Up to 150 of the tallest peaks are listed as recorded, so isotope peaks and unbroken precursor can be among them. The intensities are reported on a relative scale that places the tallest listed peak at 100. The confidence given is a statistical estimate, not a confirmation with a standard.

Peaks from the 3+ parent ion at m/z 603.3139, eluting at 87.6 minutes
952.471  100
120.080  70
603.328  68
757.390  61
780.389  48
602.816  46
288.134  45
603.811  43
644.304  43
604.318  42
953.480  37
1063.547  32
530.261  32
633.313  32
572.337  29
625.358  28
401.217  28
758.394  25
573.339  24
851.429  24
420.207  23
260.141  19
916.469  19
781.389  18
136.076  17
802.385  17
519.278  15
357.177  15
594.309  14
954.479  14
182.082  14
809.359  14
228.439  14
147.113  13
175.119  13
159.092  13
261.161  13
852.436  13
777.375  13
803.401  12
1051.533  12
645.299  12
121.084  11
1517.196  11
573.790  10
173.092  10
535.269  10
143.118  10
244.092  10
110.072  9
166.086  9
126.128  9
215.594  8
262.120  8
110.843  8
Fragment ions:
| m/z | ion |
|---|---|
| 147.113 | y1 +K |
| 420.207 | y4 +GSE |
| 519.278 | y5 +V |
| 260.141 | y5^2 |
| 633.313 | y6 +N |
| 780.389 | y7 +F |
| 851.429 | y8 +A |
| 952.471 | y9 +T |
| 1051.533 | y10 +V |
| 288.134 | b2 +(+26.02)-NF |
| 401.217 | b3 +L |
| 530.261 | b4 +E |
| 644.304 | b5 +N |
| 757.390 | b6 +L |
| 173.092 | y3-H2O^2 |
| 244.092 | int. EN |
| 261.161 | int. FL |
| 262.120 | int. FN |
| 357.177 | int. LEN |
| 120.080 | imm. F |
| 121.084 | imm. F isotope |
| 758.394 | b6 isotope |
| 781.389 | y7 isotope |
| 852.436 | y8 isotope |
| 953.480 | y9 isotope |
| 954.479 | y9 2nd isotope |
Top hit: (+26.02)-NFLENLVTAFNVGSEK
Match confidence: good
Monoisotopic mass: 1806.9152 Da
Intensity explained: 56%
Neutral mass: 1806.920 Da

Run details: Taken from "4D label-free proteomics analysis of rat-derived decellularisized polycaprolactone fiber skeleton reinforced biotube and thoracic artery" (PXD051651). Sample species: Rattus norvegicus. Sample conditions: material: decellularized polycaprolactone fiber reinforced biotube. The digesting enzyme was trypsin. Instrument and fragmentation method: Orbitrap Fusion, HCD.